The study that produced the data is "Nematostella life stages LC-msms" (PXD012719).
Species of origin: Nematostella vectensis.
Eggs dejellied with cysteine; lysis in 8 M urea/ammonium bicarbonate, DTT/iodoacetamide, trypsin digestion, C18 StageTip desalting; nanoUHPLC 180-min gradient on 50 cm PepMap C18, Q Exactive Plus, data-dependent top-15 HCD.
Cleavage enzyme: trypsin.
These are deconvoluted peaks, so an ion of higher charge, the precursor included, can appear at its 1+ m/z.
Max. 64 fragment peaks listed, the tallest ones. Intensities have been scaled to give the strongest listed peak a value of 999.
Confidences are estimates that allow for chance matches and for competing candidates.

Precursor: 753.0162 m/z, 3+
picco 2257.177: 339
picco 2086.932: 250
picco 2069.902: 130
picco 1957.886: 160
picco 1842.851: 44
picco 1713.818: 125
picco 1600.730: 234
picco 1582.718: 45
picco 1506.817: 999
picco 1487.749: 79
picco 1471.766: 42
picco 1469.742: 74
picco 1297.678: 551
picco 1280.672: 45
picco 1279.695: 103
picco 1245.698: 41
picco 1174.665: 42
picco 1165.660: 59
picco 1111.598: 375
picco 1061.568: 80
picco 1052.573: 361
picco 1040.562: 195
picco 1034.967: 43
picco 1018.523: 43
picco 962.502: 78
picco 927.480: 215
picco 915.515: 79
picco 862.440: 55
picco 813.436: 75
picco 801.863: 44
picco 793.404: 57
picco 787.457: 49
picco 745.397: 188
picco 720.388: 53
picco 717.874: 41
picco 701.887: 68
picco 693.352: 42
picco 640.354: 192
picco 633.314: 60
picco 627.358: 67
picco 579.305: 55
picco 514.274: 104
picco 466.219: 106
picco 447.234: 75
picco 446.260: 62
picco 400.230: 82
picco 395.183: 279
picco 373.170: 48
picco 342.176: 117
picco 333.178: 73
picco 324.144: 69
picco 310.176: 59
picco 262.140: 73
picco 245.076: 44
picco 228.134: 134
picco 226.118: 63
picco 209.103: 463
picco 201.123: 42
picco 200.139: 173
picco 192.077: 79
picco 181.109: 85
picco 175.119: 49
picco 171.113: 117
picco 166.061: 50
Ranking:
  AVEDEISNEC(cam)HNLLWHYK - good
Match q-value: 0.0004; Neutral mass: 2256.027 Da; Order not shown by the fragments: A1-V2, S7-L14, Y17-K18
Interpreted peaks: 310.176 y2; 447.234 y3; 633.314 y4; 1600.730 y12; 1713.818 y13; 1842.851 y14; 1957.886 y15; 2086.932 y16; 171.113 b2; 1582.718 y12-H2O; 2069.902 y16-NH3; 1034.967 y16-H2O^2